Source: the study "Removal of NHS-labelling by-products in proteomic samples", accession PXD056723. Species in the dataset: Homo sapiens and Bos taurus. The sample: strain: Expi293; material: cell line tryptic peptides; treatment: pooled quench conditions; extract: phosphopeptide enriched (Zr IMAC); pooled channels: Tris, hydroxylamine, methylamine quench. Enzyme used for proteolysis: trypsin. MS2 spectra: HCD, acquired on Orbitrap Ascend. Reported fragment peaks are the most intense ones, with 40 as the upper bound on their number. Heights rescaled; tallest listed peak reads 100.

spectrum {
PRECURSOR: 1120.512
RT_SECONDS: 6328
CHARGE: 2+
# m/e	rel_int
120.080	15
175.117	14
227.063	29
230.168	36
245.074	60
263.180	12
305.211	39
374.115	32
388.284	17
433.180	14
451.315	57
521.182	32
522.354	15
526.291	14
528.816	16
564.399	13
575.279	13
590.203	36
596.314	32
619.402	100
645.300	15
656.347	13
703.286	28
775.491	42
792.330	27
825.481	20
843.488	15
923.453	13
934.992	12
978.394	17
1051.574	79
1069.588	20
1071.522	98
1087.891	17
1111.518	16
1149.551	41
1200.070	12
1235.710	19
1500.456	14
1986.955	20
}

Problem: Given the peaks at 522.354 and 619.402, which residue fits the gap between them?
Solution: Gap 97.048: proline (P), residue mass 97.053.

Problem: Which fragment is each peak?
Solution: {"y1": 451.315, "y2": 522.354, "y3": 619.402, "y5": 923.453, "y7": 1149.551, "b2": 245.074, "b3": 374.115, "b4": 521.182, "b7": 792.330, "b9": 978.394, "y5-H3PO4": 825.481, "y7-H3PO4": 1051.574, "b2-H2O": 227.063, "b5-H2O": 590.203, "b6-H2O": 703.286, "precursor-H3PO4(2+)": 1071.522, "precursor-H2O(2+)": 1111.518, "immonium F": 120.080, "tag ion": 305.211}

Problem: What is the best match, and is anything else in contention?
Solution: {"[+42.0106]-SDEFSLADALPEHS[+79.9663]PAK[+304.2071]": "very strong, 99%"}

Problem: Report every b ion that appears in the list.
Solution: b2, b3, b4, b7 and b9.

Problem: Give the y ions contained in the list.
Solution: y1, y2, y3, y5 and y7.

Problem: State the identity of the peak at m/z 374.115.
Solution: The peak at m/z 374.115 is the ion b3, which here means the first 3 residues (SDE), charge 1+.